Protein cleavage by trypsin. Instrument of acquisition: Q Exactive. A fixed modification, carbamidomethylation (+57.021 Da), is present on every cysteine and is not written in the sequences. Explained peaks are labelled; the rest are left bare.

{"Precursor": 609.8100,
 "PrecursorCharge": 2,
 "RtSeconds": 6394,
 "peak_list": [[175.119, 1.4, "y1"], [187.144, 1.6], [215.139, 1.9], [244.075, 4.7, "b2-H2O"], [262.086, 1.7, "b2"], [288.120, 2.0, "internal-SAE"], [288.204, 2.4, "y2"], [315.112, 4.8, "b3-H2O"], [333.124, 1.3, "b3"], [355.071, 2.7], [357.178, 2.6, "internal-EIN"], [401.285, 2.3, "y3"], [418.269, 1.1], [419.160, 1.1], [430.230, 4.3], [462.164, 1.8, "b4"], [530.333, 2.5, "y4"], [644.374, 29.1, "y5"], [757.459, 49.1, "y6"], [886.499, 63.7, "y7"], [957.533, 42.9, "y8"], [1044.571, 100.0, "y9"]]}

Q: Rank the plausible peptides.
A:
* [+43.0058]-MSAEINEIIR [85%]
* something unlisted [15%]

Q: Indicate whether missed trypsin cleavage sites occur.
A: None.

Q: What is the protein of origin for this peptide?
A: Vinculin (VCL, P18206), residues 237 to 246.

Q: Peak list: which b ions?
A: b2, b3 and b4.